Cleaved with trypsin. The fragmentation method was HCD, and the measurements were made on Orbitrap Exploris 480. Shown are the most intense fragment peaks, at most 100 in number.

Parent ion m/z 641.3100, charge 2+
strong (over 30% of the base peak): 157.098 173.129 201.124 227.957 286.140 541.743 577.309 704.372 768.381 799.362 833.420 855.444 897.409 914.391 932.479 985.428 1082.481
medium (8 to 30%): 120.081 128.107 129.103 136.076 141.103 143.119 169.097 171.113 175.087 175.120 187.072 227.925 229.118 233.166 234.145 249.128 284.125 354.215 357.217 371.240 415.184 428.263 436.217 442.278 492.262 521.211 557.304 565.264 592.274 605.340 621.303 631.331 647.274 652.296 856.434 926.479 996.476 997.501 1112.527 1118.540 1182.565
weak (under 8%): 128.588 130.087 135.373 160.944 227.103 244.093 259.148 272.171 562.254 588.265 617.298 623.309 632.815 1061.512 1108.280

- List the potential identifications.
  1) VGEVEFEGLM[Oxidation]R	confident, 99%

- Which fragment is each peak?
  120.081 F immonium, 129.103 a2, 157.098 b2, 175.120 y1, 286.140 b3, 371.240 y3-CH4SO, 415.184 internal-GEVE, 428.263 y4-CH4SO, 492.262 y4, 557.304 y5-CH4SO, 621.303 y5, 704.372 y6-CH4SO, 768.381 y6, 833.420 y7-CH4SO, 897.409 y7, 996.476 y8, 1182.565 y10

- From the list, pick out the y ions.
  y1, y4, y5, y6, y7, y8 and y10.